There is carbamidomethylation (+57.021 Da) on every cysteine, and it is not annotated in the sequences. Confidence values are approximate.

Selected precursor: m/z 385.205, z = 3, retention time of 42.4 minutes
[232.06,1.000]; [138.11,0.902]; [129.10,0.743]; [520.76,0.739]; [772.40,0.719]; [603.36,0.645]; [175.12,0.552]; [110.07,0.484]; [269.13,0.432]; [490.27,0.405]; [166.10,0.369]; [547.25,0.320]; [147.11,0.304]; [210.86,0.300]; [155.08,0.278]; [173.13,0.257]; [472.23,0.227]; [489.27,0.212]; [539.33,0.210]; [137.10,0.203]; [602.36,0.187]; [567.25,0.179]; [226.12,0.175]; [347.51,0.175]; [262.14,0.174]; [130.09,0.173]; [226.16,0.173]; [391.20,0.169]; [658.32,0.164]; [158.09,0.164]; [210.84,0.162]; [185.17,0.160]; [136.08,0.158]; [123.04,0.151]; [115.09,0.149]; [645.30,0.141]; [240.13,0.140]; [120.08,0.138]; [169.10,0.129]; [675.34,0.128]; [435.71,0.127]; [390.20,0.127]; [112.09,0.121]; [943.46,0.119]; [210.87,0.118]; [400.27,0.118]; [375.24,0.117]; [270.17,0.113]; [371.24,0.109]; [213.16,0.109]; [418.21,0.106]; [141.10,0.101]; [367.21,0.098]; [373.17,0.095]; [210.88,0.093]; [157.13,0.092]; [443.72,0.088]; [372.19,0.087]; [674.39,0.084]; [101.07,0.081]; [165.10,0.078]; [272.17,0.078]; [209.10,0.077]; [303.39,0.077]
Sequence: LPGNPKENER (confident)
Modifications: none; Theoretical neutral mass: 1152.5887 Da; Matched intensity: 28%; Cleavages seen: 8 of 9; Observed mass: 1152.593 Da; Order not fixed by the main ion series: N8-E9
Fragment annotation: y_1 at 175.12, y_3 at 418.21, y_4 at 547.25, y_5 at 675.34, y_6 at 772.40, y_7++ at 443.72, y_8 at 943.46, y_8++ at 472.23, y_9++ at 520.76, y_9+++ at 347.51, y_1-NH3 at 158.09, y_5-NH3 at 658.32, internal PGN at 269.13, internal KEN at 372.19, imm. R-NH3 at 112.09

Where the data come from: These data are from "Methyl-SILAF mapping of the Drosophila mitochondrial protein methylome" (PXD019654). Derived from Drosophila melanogaster. Protein digestion was performed with trypsin. Fragmented by HCD.